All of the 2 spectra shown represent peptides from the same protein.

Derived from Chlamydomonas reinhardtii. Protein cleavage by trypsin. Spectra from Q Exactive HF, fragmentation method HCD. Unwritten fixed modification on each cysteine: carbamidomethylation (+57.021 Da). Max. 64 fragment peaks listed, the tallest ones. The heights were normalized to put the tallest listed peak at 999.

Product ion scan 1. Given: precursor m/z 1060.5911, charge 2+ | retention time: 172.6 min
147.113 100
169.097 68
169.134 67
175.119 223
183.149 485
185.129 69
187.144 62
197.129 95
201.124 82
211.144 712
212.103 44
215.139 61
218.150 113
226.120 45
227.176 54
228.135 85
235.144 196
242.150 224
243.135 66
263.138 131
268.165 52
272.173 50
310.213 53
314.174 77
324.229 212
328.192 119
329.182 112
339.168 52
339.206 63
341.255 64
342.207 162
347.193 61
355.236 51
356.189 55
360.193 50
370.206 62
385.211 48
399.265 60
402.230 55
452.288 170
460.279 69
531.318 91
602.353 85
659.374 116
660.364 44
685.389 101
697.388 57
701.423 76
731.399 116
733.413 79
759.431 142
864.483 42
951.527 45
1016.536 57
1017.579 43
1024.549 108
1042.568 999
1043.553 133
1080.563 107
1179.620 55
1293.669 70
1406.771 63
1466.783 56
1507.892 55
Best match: YVPLLQLNVESYVAALEAK (prob. 99%)
Annotated peaks:
m/z 147.113: y1
m/z 218.150: y2
m/z 347.193: y3
m/z 460.279: y4
m/z 531.318: y5
m/z 602.353: y6
m/z 701.423: y7
m/z 864.483: y8
m/z 951.527: y9
m/z 1080.563: y10
m/z 1179.620: y11
m/z 1293.669: y12
m/z 1406.771: y13
m/z 263.138: b2
m/z 360.193: b3
m/z 201.124: y2-NH3
m/z 329.182: y3-H2O
m/z 697.388: b6-NH3
m/z 235.144: a2
m/z 242.150: VAA internal
m/z 310.213: VPL internal
m/z 314.174: ALE internal
m/z 324.229: PLL internal
m/z 355.236: LLQ internal
m/z 385.211: AALE internal
m/z 452.288: PLLQ internal

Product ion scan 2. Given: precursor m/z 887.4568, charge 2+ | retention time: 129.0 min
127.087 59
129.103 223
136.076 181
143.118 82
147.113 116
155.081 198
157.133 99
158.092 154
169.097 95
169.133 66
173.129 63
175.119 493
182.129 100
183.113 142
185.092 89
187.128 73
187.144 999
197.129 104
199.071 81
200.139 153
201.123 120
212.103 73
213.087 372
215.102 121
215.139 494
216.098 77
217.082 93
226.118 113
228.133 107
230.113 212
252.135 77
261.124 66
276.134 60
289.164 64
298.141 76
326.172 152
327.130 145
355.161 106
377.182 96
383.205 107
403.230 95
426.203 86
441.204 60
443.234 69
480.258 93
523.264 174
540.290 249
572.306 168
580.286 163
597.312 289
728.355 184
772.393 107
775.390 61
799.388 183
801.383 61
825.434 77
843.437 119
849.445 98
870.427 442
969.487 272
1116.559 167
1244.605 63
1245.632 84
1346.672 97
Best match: TIVDTQFVAAMGPPGGGR (prob. 99%)
Annotated peaks:
m/z 175.119: y1
m/z 289.164: y3
m/z 443.234: y5
m/z 540.290: y6
m/z 597.312: y7
m/z 728.355: y8
m/z 799.388: y9
m/z 870.427: y10
m/z 969.487: y11
m/z 1116.559: y12
m/z 1244.605: y13
m/z 215.139: b2
m/z 158.092: y1-NH3
m/z 426.203: y5-NH3
m/z 523.264: y6-NH3
m/z 580.286: y7-NH3
m/z 197.129: b2-H2O
m/z 187.144: a2
m/z 127.087: GP-CO internal
m/z 155.081: GP internal
m/z 199.071: DT-H2O internal
m/z 212.103: PGG internal
m/z 215.102: VD internal
m/z 217.082: DT internal
m/z 230.113: TQ internal
m/z 252.135: GPP internal
m/z 276.134: QF internal
m/z 377.182: TQF internal

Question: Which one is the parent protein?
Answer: Uncharacterized protein (CHLRE_09g392282v5, A0A2K3DE97).